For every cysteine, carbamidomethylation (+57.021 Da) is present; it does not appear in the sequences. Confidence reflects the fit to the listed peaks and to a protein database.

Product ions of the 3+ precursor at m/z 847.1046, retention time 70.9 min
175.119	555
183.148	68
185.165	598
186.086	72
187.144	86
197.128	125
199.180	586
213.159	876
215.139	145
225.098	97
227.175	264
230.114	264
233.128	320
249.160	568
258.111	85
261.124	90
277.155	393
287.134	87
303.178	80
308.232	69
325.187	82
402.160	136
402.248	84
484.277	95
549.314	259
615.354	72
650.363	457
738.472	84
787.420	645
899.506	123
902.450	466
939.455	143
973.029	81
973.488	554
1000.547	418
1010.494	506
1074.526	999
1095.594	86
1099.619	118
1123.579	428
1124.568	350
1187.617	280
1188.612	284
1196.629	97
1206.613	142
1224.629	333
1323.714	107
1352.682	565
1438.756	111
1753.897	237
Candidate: IYLYRDDALTQITADHTFVQR
Certainty: 99%
Modifications: none; Calculated monoisotopic mass: 2538.2867 Da; Error: +2.1 ppm; Intensity explained: 61%
Peak assignments: y1 175.12 | internal-LT-CO 187.14 | internal-LT-H2O 197.13 | internal-LT 215.14 | internal-TQ 230.11 | a2 249.16 | b2 277.16 | y2 303.18 | y3 402.25 | y4 549.31 | y5 650.36 | y6 787.42 | y7 902.45 | b7 939.46 | y8 973.49 | b8 1010.49 | y9 1074.53 | b9 1123.58 | y10 1187.62 | y10 13C 1188.61 | a10 1196.63 | b10-H2O 1206.61 | b10 1224.63 | b11 1352.68
Apparently also in the isolation window: LIEQLSGGVHALSHVTGGGIAANLAR [z=3] - b2 227.18 | b4 484.28 | y6 615.35 | y10 899.51 | y11 1000.55 | y12 1099.62 | y14 1323.71

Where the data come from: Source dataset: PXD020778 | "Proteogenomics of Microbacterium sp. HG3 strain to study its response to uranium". The sample was taken from Microbacterium sp. Experimental condition: strain: HG3. Proteolysis was carried out with trypsin. Instrument = Q Exactive HF.